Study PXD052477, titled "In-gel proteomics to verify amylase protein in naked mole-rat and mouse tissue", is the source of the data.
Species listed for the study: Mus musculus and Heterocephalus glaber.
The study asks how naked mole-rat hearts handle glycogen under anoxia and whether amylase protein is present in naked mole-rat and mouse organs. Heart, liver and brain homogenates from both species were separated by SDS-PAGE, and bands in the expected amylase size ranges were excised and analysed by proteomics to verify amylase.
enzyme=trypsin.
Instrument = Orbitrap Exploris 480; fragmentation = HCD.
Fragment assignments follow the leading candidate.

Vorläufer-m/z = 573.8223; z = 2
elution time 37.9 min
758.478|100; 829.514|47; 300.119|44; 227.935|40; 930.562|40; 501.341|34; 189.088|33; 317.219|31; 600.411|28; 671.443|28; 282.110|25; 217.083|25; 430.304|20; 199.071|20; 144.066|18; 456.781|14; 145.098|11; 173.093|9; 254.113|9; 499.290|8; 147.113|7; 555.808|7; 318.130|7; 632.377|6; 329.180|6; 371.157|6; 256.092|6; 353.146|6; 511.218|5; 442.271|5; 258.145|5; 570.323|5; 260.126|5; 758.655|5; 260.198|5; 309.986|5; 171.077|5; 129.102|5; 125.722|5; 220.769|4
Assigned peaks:
129.102 → y1-H2O+
145.098 → int(TA-CO)
147.113 → y1+
173.093 → int(TA)
189.088 → a2+
199.071 → b2-H2O+
217.083 → b2+
258.145 → int(SAV)
260.126 → int(TAS)
260.198 → y2+
300.119 → b3-H2O+
317.219 → y3+
318.130 → b3+
329.180 → int(ASAV)
371.157 → b4-H2O+
430.304 → y4+
456.781 → y10-H2O++
501.341 → y5+
600.411 → y6+
671.443 → y7+
758.478 → y8+
829.514 → y9+
930.562 → y10+
Ranked matches: {"DTTASAVALGLK": 0.99}
Elemental formula: C49H87N13O18; Bonds covered: 10 of 11; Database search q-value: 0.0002; Protein match: Trifunctional enzyme subunit alpha, mitochondrial (HADHA, G5CBK7); Taxon: Heterocephalus glaber; Neutral mass: 1145.630 Da; Residues whose order the peaks leave open: D1-T2